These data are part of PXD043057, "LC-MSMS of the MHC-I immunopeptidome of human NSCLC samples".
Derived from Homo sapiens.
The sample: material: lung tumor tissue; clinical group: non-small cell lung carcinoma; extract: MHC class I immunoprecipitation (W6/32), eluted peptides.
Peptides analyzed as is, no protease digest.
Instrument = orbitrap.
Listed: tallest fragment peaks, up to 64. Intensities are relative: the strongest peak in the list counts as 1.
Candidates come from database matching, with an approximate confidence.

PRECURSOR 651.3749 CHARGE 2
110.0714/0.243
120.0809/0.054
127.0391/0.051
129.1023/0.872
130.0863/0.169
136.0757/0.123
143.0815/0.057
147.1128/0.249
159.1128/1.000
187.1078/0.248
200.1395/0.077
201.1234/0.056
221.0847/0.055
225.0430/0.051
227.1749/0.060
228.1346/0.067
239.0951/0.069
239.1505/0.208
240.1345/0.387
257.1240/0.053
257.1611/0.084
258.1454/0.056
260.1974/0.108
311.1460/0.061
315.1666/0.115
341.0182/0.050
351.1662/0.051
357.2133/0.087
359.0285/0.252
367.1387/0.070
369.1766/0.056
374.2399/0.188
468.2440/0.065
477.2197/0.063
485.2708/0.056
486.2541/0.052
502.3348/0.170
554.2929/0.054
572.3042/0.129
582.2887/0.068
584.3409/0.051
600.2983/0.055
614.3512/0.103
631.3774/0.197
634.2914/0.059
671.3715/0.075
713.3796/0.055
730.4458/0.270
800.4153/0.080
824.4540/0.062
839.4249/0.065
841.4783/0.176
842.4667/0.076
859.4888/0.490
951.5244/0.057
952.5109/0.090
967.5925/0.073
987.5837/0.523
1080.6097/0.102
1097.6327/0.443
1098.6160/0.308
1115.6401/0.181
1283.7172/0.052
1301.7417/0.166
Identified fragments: 129.1023 = y(1)-H2O | 130.0863 = y(1)-NH3 | 147.1128 = y(1) | 159.1128 = a(2) | 187.1078 = b(2) | 200.1395 = internal VQ-CO | 228.1346 = internal VQ | 240.1345 = internal KE-H2O | 257.1611 = internal QK | 258.1454 = internal KE | 260.1974 = y(2) | 315.1666 = b(3) | 357.2133 = y(3)-NH3 | 374.2399 = y(3) | 485.2708 = internal VQKE | 486.2541 = internal KEVE | 502.3348 = y(4) | 554.2929 = b(5)-H2O | 572.3042 = b(5) | 614.3512 = y(5)-NH3 | 631.3774 = y(5) | 671.3715 = b(6) | 730.4458 = y(6) | 800.4153 = b(7) | 841.4783 = y(7)-H2O | 842.4667 = y(7)-NH3 | 859.4888 = y(7) | 987.5837 = y(8) | 1097.6327 = y(9)-H2O | 1098.6160 = y(9)-NH3 | 1115.6401 = y(9) | 1301.7417 = p
Putative peptide: SVQKEVEKNLK, 0.99
Mass error: +0.1 ppm | Matched intensity: 74% | From protein: Bcl-2-related protein A1 (BCL2A1, Q16548) | Position in protein: 43-53 | Measured neutral mass: 1300.735 Da